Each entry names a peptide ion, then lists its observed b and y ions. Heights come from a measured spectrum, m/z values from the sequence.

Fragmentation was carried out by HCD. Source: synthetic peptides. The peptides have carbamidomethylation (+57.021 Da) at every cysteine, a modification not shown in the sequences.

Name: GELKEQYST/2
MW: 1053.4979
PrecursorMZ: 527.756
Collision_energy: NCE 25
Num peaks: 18
120.066 39 y(1)
187.071 36 b(2)
207.098 72 y(2)
300.155 8 b(3)
343.179 5 b(6)++
370.161 11 y(3)
424.711 13 b(7)++
428.250 3 b(4)
434.724 6 y(7)++
468.227 31 b(8)++
498.219 2 y(4)
557.293 6 b(5)
627.262 3 y(5)
685.352 53 b(6)
755.357 31 y(6)
848.415 100 b(7)
868.441 43 y(7)
935.447 31 b(8)

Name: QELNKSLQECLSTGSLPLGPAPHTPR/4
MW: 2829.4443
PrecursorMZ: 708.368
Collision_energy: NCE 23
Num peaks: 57
175.119 2 y(1)
258.108 13 b(2)
272.172 10 y(2)
304.169 7 y(5)++
339.688 1 y(6)++
348.198 2 y(10)+++
371.193 5 b(3)
373.219 5 y(3)
388.214 15 y(7)++
416.725 22 y(8)++
467.593 1 y(14)+++
471.256 1 b(8)++
473.267 3 y(9)++
485.235 3 b(4)
496.604 2 y(15)+++
510.278 2 y(4)
521.793 100 y(10)++
534.298 1 y(16)+++
535.777 8 b(9)++
578.335 10 y(11)++
587.642 3 y(17)+++
607.331 17 y(5)
613.330 2 b(5)
615.793 10 b(10)++
621.851 8 y(12)++
630.656 1 y(18)+++
650.362 46 y(13)++
672.335 9 b(11)++
673.342 5 y(19)+++
678.368 2 y(6)
700.362 11 b(6)
700.886 38 y(14)++
715.851 5 b(12)++
744.402 66 y(15)++
766.375 2 b(13)++
775.421 27 y(7)
782.746 1 y(22)+++
794.885 1 b(14)++
800.944 15 y(16)++
813.446 4 b(7)
820.760 2 y(23)+++
832.442 24 y(8)
838.401 4 b(15)++
858.455 7 y(24)+++
880.959 10 y(17)++
894.943 3 b(16)++
901.469 1 y(25)+++
941.505 3 b(8)
943.470 1 b(17)++
945.526 9 y(9)
1009.510 1 y(19)++
1028.523 1 b(19)++
1042.579 22 y(10)
1070.548 2 b(9)
1230.578 1 b(10)
1242.695 1 y(12)
1343.662 1 b(11)

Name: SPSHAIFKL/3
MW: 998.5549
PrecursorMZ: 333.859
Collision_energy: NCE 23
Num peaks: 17
132.102 19 y(1)
185.092 14 b(2)
205.095 9 b(4)++
240.614 2 b(5)++
260.197 18 y(2)
364.726 22 y(6)++
407.265 29 y(3)
408.242 51 y(7)++
434.737 7 b(8)++
456.769 100 y(8)++
480.220 4 b(5)
520.349 12 y(4)
591.386 18 y(5)
593.304 5 b(6)
728.445 7 y(6)
740.373 4 b(7)
815.477 5 y(7)

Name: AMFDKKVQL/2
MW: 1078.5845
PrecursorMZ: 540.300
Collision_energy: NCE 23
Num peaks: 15
132.102 4 y(1)
203.085 34 b(2)
260.160 12 y(2)
350.153 7 b(3)
359.229 3 y(3)
439.261 100 y(7)++
465.180 7 b(4)
474.752 25 b(8)++
487.324 6 y(4)
504.781 28 y(8)++
615.419 15 y(5)
721.370 8 b(6)
730.446 25 y(6)
820.439 20 b(7)
877.514 61 y(7)

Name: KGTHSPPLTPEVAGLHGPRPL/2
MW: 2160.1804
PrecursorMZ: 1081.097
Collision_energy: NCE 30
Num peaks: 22
229.155 2 y(2)
287.171 2 b(3)
424.230 48 b(4)
482.309 4 y(4)
511.262 100 b(5)
539.330 10 y(5)
608.315 7 b(6)
676.389 8 y(6)
777.444 3 y(15)++
789.473 2 y(7)
818.452 9 b(8)
825.970 32 y(16)++
846.494 4 y(8)
917.532 7 y(9)
919.500 15 b(9)
938.015 2 y(18)++
1015.550 2 b(20)++
1016.600 7 y(10)
1242.695 23 y(12)
1244.663 12 b(12)
1343.743 4 y(13)
1650.933 2 y(16)

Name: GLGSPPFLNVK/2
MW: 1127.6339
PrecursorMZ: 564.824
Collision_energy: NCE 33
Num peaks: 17
147.113 4 y(1)
171.113 29 b(2)
228.134 14 b(3)
246.181 2 y(2)
315.166 11 b(4)
359.218 9 y(6)++
360.224 6 y(3)
407.745 56 y(7)++
412.219 1 b(5)
451.261 1 y(8)++
473.308 6 y(4)
620.377 5 y(5)
656.340 1 b(7)
717.429 33 y(6)
814.482 100 y(7)
901.514 5 y(8)
958.536 24 y(9)

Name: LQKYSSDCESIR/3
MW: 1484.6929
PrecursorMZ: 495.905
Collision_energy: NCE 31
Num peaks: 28
175.119 34 y(1)
188.121 1 y(3)++
242.150 34 b(2)
288.203 14 y(2)
310.674 1 b(5)++
332.658 18 y(5)++
354.190 1 b(6)++
370.245 4 b(3)
375.235 100 y(3)
390.171 4 y(6)++
411.703 8 b(7)++
433.687 2 y(7)++
491.719 1 b(8)++
504.278 89 y(4)
533.308 9 b(4)
558.735 2 y(9)++
599.756 1 b(10)++
620.340 5 b(5)
622.782 73 y(10)++
664.308 81 y(5)
686.812 14 y(11)++
707.372 3 b(6)
779.335 30 y(6)
822.399 7 b(7)
866.367 24 y(7)
953.399 45 y(8)
982.430 2 b(8)
1116.463 42 y(9)